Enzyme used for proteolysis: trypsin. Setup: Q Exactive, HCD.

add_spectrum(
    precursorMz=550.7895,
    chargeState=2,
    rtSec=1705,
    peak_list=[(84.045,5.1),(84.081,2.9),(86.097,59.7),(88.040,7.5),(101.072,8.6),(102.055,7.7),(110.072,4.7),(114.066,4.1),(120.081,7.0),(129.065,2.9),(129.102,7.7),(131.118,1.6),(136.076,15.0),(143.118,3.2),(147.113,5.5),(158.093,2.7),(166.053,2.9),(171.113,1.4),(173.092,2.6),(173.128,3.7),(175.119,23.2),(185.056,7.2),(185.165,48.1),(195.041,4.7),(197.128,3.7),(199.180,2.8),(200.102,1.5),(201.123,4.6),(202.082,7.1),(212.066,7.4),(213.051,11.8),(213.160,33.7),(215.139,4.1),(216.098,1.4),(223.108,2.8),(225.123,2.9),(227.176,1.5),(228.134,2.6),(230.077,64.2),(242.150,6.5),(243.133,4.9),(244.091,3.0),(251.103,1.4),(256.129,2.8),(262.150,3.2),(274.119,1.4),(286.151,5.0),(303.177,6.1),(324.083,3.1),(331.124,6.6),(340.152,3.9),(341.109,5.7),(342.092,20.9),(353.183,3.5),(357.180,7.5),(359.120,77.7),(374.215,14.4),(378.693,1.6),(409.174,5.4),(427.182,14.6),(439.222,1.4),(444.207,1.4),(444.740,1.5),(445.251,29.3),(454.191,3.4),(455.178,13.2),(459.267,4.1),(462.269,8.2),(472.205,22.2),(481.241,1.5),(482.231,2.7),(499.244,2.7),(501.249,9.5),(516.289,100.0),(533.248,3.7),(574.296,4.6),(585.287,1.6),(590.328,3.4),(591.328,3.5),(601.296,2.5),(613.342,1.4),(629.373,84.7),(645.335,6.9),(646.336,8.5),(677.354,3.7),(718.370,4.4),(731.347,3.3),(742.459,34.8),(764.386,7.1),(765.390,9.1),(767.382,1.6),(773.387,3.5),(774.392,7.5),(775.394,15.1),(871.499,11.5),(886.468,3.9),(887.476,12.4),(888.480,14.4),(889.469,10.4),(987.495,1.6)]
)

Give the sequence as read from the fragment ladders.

The neutral mass is 1099.564 Da for the 2+ precursor at m/z 550.7895.

The y-ion series, read from the C-terminus, with a start of 19.018 (water plus a proton):
y1 175.119: +156.101 = R
y2 303.177: +128.058 = Q
y3 374.215: +71.038 = A
y4 445.251: +71.036 = A
y5 516.289: +71.038 = A
y6 629.373: +113.084 = L/I
y7 742.459: +113.086 = L/I
y8 871.499: +129.040 = E
From the last y ion up to MH+: 229.07 = a gap that may be D + N (this step gives no order)

Stepping through the b ions from the N-terminus, beginning from a proton (1.007):
b2 230.077: +229.070 = a gap that may be D + N (this step gives no order)
b3 359.120: +129.043 = E
b4 472.205: +113.085 = L/I
b5 585.287: +113.082 = L/I

Partial sequence: [gap 229.070]ELLAAAQR. Leu and Ile weigh the same, so both are written L.

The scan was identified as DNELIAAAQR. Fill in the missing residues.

229.070 = DN (calculated 229.070)
Total: 1099.562 Da calculated, 1099.564 Da from the precursor.

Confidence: 99%
Assignments: 84.045 imm(E-H2O), 86.097 imm(L/I), 88.040 a1, 101.072 imm(Q), 102.055 imm(E), 158.093 y1-NH3, 175.119 y1, 199.180 int. LI-CO, 200.102 int. AQ, 202.082 a2, 212.066 b2-H2O, 213.051 b2-NH3, 215.139 int. EL-CO, 216.098 int. NE-CO, 225.123 int. EL-H2O, 227.176 int. LI, 230.077 b2, 243.133 int. EL, 244.091 int. NE, 286.151 y2-NH3, 303.177 y2, 331.124 a3, 341.109 b3-H2O, 342.092 b3-NH3, 359.120 b3, 374.215 y3, 444.207 a4, 445.251 y4, 454.191 b4-H2O, 455.178 b4-NH3, 472.205 b4, 516.289 y5, 585.287 b5, 629.373 y6, 742.459 y7, 871.499 y8
Likely co-fragmented peptide: QLQEVEGVSSQSISR (3+), giving 242.150 b2, 262.150 y2, 462.269 y4, 590.328 y5, 677.354 y6, 764.386 y7